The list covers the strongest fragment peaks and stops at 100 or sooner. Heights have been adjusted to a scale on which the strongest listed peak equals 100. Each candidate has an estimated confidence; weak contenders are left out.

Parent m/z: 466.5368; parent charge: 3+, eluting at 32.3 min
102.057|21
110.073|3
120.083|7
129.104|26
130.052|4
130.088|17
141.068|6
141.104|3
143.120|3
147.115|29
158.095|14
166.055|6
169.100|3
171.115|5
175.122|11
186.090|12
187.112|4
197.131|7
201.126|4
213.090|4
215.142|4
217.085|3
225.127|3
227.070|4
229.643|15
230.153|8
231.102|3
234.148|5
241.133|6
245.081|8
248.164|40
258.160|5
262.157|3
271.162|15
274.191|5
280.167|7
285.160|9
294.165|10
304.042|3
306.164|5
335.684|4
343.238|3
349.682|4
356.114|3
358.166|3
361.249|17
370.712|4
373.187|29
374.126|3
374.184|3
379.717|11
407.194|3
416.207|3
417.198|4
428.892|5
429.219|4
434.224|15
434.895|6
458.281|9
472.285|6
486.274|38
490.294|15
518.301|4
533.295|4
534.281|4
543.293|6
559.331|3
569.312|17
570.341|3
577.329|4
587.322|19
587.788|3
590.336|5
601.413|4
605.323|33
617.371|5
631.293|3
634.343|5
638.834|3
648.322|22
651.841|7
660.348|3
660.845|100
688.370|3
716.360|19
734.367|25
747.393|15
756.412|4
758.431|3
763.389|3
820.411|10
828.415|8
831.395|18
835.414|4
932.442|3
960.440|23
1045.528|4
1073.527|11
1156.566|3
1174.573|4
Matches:
1) M(+15.99)M(+15.99)HGFNDVQMR [0.90]
Modifications: oxidation on M1 and oxidation on M2
Molecular formula: C56H88N18O18S3
Intensity explained: 9%
Neutral mass: 1396.589 Da
Order taken from the database: M1-N6
Ion assignments:
H immonium: 110.073
F immonium: 120.083
y1-NH3: 158.095
y1: 175.122
y2: 306.164
y3-NH3: 417.198
y3: 434.224
y4: 533.295
y5-NH3: 631.293
y5: 648.322

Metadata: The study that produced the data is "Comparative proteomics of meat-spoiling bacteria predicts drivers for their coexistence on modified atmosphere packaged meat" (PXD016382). The enzyme used for digestion was trypsin. Note that the data were acquired on Q Exactive HF-X with HCD fragmentation.